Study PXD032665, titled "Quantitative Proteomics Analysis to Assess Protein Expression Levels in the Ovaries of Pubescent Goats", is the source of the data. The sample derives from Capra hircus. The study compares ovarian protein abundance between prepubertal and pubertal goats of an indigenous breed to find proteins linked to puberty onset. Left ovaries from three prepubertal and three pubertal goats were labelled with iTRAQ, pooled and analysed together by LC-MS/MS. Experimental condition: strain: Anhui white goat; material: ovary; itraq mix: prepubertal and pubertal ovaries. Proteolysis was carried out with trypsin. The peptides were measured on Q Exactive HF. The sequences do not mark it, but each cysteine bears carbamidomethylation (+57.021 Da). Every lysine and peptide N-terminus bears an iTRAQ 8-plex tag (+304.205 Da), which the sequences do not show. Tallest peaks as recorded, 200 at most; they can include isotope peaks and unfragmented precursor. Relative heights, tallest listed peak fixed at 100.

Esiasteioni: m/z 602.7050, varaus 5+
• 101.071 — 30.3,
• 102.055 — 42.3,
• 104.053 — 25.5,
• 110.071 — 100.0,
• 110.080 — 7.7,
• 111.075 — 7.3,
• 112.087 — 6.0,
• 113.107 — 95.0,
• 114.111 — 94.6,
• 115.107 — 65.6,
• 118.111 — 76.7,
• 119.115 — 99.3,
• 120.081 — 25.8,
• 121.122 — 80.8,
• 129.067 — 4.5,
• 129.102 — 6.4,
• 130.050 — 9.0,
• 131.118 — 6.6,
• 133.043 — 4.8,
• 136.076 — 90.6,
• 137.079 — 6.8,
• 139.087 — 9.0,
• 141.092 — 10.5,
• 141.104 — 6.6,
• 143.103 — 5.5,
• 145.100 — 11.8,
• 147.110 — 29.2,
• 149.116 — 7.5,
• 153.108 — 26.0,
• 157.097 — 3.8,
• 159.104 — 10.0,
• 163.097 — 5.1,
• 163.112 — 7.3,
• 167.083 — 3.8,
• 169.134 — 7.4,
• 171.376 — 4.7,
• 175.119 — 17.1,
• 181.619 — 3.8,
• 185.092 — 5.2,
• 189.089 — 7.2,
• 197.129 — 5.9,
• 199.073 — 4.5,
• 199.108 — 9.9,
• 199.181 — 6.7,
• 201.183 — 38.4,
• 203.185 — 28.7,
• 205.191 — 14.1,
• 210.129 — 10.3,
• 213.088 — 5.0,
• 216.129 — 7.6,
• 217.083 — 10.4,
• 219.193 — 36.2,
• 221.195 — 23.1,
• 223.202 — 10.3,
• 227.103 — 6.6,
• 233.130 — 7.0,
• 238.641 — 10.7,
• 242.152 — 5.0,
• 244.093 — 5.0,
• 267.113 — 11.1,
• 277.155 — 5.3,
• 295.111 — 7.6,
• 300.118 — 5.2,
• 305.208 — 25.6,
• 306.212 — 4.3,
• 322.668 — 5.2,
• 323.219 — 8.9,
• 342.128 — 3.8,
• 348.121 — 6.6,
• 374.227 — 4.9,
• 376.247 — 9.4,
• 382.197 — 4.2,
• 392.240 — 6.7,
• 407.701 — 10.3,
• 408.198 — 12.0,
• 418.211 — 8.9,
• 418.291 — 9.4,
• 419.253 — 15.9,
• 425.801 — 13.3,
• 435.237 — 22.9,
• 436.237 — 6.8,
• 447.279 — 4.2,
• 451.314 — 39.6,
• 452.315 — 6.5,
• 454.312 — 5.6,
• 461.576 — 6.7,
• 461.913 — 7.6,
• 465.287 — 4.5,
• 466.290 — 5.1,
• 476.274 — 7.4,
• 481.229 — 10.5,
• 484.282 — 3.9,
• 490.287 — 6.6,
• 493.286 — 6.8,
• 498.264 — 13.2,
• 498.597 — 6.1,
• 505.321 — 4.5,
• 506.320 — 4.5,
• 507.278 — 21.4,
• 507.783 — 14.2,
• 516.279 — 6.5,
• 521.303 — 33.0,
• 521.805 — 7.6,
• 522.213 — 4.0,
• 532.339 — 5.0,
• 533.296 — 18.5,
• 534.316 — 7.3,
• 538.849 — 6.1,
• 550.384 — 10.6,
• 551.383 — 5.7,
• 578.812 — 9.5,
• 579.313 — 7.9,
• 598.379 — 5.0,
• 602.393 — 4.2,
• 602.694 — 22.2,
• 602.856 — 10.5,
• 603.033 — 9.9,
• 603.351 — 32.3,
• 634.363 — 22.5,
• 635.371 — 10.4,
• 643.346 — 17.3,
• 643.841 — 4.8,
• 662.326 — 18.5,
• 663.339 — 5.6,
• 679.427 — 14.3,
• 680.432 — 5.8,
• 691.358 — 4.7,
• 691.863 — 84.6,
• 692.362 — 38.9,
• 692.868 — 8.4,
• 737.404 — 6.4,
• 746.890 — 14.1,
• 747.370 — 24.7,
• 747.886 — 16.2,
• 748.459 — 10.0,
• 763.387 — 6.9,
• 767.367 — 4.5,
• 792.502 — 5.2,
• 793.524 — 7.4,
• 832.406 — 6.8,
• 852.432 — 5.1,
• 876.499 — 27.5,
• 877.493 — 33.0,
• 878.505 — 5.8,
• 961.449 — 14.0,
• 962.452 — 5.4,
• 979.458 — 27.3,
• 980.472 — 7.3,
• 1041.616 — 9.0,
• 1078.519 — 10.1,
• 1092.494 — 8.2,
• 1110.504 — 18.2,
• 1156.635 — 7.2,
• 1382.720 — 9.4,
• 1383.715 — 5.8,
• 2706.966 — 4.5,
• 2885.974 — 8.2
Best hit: NGGETSEMYLIQPEDSSKPYR (very high)
Mods: only the fixed ones
Precursor error: -4.1 ppm
Explained intensity: 50%
Cleavages seen: 12 of 20
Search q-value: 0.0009
Protein's organism: Capra hircus
Explained peaks:
reporter: 119.115
reporter: 113.107
reporter: 114.111
Imm-Y: 136.076
y9^2: 691.863
reporter: 121.122
reporter: 118.111
reporter: 115.107
Imm-E: 102.055
y9^2 M+1: 692.362
y6^2: 521.303
Imm-Q: 101.071
b7: 979.458
Imm-M: 104.053
y10-17^2: 747.370
y3: 435.237
b3: 533.296
b8: 1110.504
y8^2: 643.346
y1: 175.119
b1: 419.253
y10-18^2: 746.890
b7-18: 961.449
int. MYL: 408.198
y7^2: 578.812
y9: 1382.720
y6: 1041.616
y3-17: 418.211
y9^2 M+2: 692.868
b8-18: 1092.494
y7^2 M+1: 579.313
y9^3 M+1: 461.913
y6^2 M+1: 521.805
b2: 476.274
y7: 1156.635
b5: 763.387
b6-18: 832.406
Imm-Y M+1: 137.079
y3 M+1: 436.237
y9^3: 461.576
int. SEM: 348.121
b3-17: 516.279
Imm-R-17: 112.087
y9 M+1: 1383.715
b7-18 M+1: 962.452
int. GGE: 244.093
int. PED: 342.128